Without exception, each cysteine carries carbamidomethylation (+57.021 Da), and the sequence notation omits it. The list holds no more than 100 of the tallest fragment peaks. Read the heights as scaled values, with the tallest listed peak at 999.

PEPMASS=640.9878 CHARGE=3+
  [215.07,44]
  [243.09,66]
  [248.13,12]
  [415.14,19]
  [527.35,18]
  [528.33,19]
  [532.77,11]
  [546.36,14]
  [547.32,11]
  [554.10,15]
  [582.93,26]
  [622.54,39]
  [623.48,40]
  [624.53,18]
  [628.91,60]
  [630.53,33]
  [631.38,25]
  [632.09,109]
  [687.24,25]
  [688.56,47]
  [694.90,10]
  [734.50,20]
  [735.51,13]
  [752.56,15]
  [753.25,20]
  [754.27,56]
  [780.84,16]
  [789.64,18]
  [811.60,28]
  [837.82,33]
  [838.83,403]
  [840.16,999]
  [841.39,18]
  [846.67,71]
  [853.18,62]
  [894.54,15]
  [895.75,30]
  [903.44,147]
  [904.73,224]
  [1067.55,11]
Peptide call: IEGDMIVCAAYAHELPK(+4.03)
Match confidence: 99%
Runners-up: none
Mods: a SILAC label on K17; Chemical formula: C84H129[2H]4N21O26S2; Calculated mass: 1919.9423 Da; Source protein: Large ribosomal subunit protein uL18 (RPL5, P46777); Measured neutral mass: 1919.942 Da
Marked peaks: 215.07: a2; 243.09: b2; 632.09: y11^2; 688.56: y12^2; 754.27: y13^2; 811.60: y14^2; 840.16: y15^2; 904.73: y16^2

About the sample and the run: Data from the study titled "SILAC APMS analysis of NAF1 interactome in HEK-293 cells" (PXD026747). Species of origin: Homo sapiens. The sample: strain: Flp-In T-REx 293; material: cells; time: 3 h induction. The sample was digested using trypsin. Acquisition was done on LTQ Orbitrap Elite. Low-resolution MS/MS; allow 0.5 m/z on fragment masses.